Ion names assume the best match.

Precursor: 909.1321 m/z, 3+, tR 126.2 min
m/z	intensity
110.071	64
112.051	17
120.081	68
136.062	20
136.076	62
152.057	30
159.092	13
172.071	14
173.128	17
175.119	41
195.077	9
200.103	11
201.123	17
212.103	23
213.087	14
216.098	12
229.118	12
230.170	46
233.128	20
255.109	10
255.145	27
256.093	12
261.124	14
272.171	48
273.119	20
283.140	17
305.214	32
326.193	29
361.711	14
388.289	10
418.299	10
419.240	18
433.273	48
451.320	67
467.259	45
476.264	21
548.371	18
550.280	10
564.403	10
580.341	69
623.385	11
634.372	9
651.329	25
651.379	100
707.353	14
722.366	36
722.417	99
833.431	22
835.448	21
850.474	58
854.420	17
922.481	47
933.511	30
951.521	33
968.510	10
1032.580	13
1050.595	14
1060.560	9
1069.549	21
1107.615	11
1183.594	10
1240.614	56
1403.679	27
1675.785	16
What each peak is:
mz,ion
175.119,y1+
272.171,y2+
419.240,y3+
550.280,y4+
651.329,y5+
722.366,y6+
835.448,y7+
922.481,y8+
1069.549,y9+
1183.594,y10+
1240.614,y11+
1403.679,y12+
1675.785,y15+
433.273,b1+
580.341,b2+
651.379,b3+
722.417,b4+
850.474,b5+
951.521,b6+
1050.595,b7+
1107.615,b8+
255.145,y2-NH3+
933.511,b6-H2O+
1032.580,b7-H2O+
623.385,a3+
172.071,GN internal
173.128,TV-CO internal
200.103,AQ internal
201.123,TV internal
216.098,NT internal
255.109,GNT-H2O internal
273.119,GNT internal
120.081,immonium F
136.076,immonium Y
305.214,cleaved tag
Likeliest peptide: (+304.21)-QFAAQTVGNTYGNFSLATMFPR (0.99)
Error: +3.3 ppm
Share of listed intensity explained: 65%
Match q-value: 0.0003
Source protein: UBX domain-containing protein 4 (UBXN4, Q92575)
Protein positions: 347-368
Order not shown by the fragments: N9-T10

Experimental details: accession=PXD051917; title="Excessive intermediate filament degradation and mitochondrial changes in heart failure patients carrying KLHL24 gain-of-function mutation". Taxonomy: Homo sapiens. Protease: trypsin. Recorded with HCD fragmentation (instrument: Orbitrap Exploris 480).